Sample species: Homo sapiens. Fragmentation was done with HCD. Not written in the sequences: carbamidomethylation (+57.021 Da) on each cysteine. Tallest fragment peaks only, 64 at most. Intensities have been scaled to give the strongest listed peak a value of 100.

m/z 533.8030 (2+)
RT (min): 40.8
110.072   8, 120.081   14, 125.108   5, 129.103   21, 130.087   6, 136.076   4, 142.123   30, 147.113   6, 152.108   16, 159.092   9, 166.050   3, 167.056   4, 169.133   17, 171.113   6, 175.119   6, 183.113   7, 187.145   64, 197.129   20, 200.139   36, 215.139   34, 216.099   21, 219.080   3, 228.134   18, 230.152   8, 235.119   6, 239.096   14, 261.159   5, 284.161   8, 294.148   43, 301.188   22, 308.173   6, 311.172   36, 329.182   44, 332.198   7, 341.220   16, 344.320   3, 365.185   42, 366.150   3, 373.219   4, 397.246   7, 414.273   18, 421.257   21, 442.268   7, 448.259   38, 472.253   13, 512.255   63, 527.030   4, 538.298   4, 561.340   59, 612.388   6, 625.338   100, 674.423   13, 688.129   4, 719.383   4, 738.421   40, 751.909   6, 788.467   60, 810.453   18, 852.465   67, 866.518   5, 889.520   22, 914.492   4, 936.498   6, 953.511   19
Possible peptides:
1) LTNILFAM(ox)K - almost certain
Precursor mass error: +2.1 ppm | Explained intensity: 79% | Cleavages seen: 8 of 8 | Source protein: Fasciculation and elongation protein zeta-1 (FEZ1, Q99689) | Species: Homo sapiens | Precursor neutral mass: 1065.591 Da | Stretches of unproven order: none
Identified fragments: immonium F at 120.081, y1-H2O at 129.103, y1-NH3 at 130.087, y1 at 147.113, a2 at 187.145, b2-H2O at 197.129, NI-CO internal at 200.139, b2 at 215.139, TN internal at 216.099, AM(ox) internal at 219.080, NI internal at 228.134, y2-CH4SO at 230.152, LF internal at 261.159, y2 at 294.148, a3 at 301.188, b3-H2O at 311.172, b3 at 329.182, LFA internal at 332.198, NIL internal at 341.220, y3 at 365.185, FAM(ox) internal at 366.150, a4 at 414.273, b4 at 442.268, y4-CH4SO at 448.259, y4 at 512.255, y5-CH4SO at 561.340, y5 at 625.338, y6-CH4SO at 674.423, y6 at 738.421, y7-CH4SO at 788.467, y7 at 852.465, y8-CH4SO at 889.520, y8 at 953.511